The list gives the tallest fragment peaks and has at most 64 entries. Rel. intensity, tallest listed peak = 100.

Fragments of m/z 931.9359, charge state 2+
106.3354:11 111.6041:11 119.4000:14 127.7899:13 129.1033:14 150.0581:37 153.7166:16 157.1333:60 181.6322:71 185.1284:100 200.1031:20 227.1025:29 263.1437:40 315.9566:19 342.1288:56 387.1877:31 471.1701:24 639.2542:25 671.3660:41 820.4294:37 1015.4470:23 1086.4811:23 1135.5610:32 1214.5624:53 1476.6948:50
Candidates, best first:
- IASDPEDESVKETAQLM: 0.90
Modifications: none
Chemical formula: C77H127N19O32S
Monoisotopic mass: 1861.8615 Da
Bonds covered: 6 of 16
Termini: one end was not made by the enzyme
Order not shown by the fragments: I1-A2, S3-D4, P5-D7, E8-V10, K11-Q15
Explained peaks:
- 150.0581: y1
- 157.1333: a2
- 185.1284: b2
- 200.1031: int(AQ)
- 227.1025: int(PE)
- 263.1437: y2
- 342.1288: int(DPE)
- 387.1877: b4
- 471.1701: int(PEDE)
- 820.4294: y7
- 1135.5610: y10
- 1476.6948: y13

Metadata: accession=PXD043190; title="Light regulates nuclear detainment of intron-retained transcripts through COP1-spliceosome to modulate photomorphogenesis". Sample organism: Arabidopsis thaliana. Sample conditions: genotype: DCS1 overexpression (YFP tag); treatment: immunoprecipitation bait DCS1 (YFP tag). Digestion was done with trypsin. Instrument: Orbitrap Fusion; fragmentation: HCD.